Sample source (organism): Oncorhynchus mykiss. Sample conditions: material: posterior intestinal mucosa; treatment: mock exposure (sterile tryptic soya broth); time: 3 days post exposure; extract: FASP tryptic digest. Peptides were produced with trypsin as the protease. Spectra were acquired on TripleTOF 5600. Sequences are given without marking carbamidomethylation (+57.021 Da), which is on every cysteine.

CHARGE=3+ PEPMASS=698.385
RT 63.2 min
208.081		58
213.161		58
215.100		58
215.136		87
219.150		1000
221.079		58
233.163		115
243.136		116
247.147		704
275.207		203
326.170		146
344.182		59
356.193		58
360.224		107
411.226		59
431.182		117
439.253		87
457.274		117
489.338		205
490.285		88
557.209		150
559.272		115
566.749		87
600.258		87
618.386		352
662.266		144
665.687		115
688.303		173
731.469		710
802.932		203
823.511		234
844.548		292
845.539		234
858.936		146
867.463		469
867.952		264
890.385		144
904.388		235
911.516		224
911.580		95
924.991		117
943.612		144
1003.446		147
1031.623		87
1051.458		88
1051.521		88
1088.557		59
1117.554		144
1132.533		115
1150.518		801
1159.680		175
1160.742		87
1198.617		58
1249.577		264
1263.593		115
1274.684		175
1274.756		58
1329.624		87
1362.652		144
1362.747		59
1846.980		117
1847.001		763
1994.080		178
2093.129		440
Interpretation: VFIESDKDTDVLLETLKK
Conf.: confident
Modifications: none | Molecular formula: C94H157N21O32 | Theoretical neutral mass: 2092.1304 Da | Bond coverage: 11 of 17 | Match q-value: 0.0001 | Residues the ladder does not order: S5-D8, T9-D10, T15-L16
Identified fragments: [(219.150, "a2"), (1150.518, "b10"), (1847.001, "y16"), (731.469, "y6"), (247.147, "b2"), (867.463, "y15(2+)"), (2093.129, "parent"), (618.386, "y5"), (844.548, "y7"), (1249.577, "b11"), (489.338, "y4"), (275.207, "y2"), (802.932, "y14(2+)"), (1994.080, "y17"), (1159.680, "y10"), (858.936, "y15-NH3(2+)"), (326.170, "int. LET-H2O"), (943.612, "y8"), (1362.652, "b12"), (1132.533, "b10-H2O"), (360.224, "b3"), (344.182, "int. LET"), (213.161, "int. VL"), (215.100, "int. DV")]